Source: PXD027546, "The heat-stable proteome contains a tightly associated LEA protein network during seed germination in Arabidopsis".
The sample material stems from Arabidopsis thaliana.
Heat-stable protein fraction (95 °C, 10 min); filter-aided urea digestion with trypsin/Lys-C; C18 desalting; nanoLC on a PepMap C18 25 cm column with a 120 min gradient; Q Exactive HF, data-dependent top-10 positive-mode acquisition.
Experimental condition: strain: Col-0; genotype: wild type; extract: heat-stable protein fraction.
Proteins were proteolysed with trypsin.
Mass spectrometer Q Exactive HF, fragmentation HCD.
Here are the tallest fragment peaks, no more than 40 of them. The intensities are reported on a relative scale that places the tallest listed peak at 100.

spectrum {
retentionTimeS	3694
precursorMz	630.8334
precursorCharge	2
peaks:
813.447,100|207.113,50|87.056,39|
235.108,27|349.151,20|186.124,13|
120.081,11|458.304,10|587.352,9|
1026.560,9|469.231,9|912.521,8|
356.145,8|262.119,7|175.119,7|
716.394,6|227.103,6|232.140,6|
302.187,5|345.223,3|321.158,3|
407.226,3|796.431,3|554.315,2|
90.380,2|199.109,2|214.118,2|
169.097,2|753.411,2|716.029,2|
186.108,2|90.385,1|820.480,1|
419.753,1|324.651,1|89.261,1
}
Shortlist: {"SFNVPEELLGR": "almost certain"}
PTMs: none; Molecular formula: C56H89N15O18; Matched intensity: 93%; Bond coverage: 9 of 10; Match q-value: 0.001; Residues the ladder does not order: S1-F2
Ion assignments: 175.119 y1 +R, 232.140 y2 +G, 345.223 y3 +L, 458.304 y4 +L, 587.352 y5 +E, 716.394 y6 +E, 813.447 y7 +P, 407.226 y7^2+, 912.521 y8 +V, 1026.560 y9 +N, 235.108 b2 +SF, 349.151 b3 +N, 207.113 a2, 321.158 a3, 186.124 NV-CO internal, 199.109 PE-CO internal, 214.118 NV internal, 227.103 PE internal, 262.119 FN internal, 356.145 PEE internal, 469.231 PEEL internal, 87.056 imm(N), 120.081 imm(F)